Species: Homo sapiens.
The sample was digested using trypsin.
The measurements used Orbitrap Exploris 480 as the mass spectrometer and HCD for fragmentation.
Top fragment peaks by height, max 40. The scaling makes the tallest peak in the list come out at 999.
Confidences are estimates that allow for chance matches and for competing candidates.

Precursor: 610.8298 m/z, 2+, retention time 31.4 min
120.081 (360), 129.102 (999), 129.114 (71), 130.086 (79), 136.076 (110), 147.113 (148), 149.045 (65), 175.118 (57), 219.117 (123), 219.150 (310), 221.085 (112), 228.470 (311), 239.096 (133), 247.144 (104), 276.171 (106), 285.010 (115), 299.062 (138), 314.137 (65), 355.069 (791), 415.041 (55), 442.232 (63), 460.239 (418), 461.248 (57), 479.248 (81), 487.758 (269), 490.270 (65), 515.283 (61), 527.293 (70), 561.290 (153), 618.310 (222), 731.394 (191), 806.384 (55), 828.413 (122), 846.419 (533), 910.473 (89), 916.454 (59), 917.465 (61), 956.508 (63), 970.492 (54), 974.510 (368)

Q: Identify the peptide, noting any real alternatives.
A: VFKDLGTPSEK (prob. 99%)

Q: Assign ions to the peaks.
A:
- 129.102: y1-H2O
- 846.419: y8
- 460.239: y4
- 974.510: y9
- 120.081: immonium F
- 219.150: a2
- 487.758: y9²⁺
- 618.310: y6
- 731.394: y7
- 561.290: y5
- 147.113: y1
- 828.413: y8-H2O
- 276.171: internal-FK
- 247.144: b2
- 479.248: y9-NH3²⁺
- 130.086: y1-NH3
- 490.270: b4
- 314.137: internal-PSE
- 956.508: y9-H2O
- 442.232: y4-H2O

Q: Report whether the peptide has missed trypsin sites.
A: Uncut after K3; total 1.

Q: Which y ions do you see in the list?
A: y1, y4, y5, y6, y7, y8 and y9.

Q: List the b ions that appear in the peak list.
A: b2 and b4.

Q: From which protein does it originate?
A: Cyclin-dependent kinase 11B (CDK11B, P21127), residues 650 to 660.